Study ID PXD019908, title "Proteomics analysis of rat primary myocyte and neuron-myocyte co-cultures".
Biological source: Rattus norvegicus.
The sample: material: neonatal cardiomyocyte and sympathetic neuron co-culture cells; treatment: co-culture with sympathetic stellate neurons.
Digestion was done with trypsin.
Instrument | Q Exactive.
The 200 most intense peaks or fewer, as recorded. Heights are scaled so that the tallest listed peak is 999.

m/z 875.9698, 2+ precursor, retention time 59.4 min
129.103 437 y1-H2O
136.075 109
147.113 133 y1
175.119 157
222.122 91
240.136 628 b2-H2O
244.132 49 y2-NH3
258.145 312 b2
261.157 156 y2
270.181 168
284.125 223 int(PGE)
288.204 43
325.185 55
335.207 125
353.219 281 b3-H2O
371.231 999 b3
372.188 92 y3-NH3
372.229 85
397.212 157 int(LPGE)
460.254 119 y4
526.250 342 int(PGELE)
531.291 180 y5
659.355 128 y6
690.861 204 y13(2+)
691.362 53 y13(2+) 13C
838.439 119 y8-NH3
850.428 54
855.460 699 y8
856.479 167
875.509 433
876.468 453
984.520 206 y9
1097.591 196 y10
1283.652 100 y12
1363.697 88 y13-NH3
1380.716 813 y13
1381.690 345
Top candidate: EKLPGELEPVQAAQNK (confidence 99%)
Mods: none
Molecular formula: C76H127N21O26
Intensity explained: 75%
Backbone bonds with an ion: 11 of 15
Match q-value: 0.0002
Observed mass: 1749.925 Da